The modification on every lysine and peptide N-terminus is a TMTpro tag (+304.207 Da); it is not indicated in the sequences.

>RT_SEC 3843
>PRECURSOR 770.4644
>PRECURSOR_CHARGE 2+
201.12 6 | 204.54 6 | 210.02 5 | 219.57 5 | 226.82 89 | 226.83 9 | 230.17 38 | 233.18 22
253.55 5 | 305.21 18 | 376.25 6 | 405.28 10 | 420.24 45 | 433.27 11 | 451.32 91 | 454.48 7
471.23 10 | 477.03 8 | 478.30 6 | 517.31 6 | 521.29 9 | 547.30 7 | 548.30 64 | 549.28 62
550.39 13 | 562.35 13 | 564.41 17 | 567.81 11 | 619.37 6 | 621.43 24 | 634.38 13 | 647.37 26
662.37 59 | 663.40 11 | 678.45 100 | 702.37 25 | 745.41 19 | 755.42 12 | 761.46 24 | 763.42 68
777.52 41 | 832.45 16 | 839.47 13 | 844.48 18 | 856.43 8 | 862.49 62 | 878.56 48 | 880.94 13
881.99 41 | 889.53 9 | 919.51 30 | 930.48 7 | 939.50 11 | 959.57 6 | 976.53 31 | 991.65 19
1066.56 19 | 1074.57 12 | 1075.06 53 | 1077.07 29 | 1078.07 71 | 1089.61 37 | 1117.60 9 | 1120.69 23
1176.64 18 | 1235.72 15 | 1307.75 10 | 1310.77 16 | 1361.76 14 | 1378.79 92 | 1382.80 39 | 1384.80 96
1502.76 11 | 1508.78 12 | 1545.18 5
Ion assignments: 451.32 -> y1; 564.41 -> y2; 621.43 -> y3; 678.45 -> y4; 777.52 -> y5; 878.56 -> y6; 991.65 -> y7; 1120.69 -> y8; 420.24 -> b1; 549.28 -> b2; 662.37 -> b3; 763.42 -> b4; 862.49 -> b5; 919.51 -> b6; 976.53 -> b7; 1089.61 -> b8; 745.41 -> b4-H2O; 844.48 -> b5-H2O; 521.29 -> a2; 634.38 -> a3; 761.46 -> precursor-H2O²⁺; 201.12 -> int(TV); 305.21 -> tag ion
Proposed peptide: DELTVGGIK
Estimated confidence: confident
Chemical formula: C56[13C]14H120N12[15N]4O21; Calculated mass: 1538.9165 Da; Precursor error: -1.5 ppm; Share of listed intensity explained: 45%; Cleavages seen: 8 of 8; Residues the ladder does not order: none

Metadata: Protein cleavage by trypsin. Spectrometer: Orbitrap Fusion Lumos.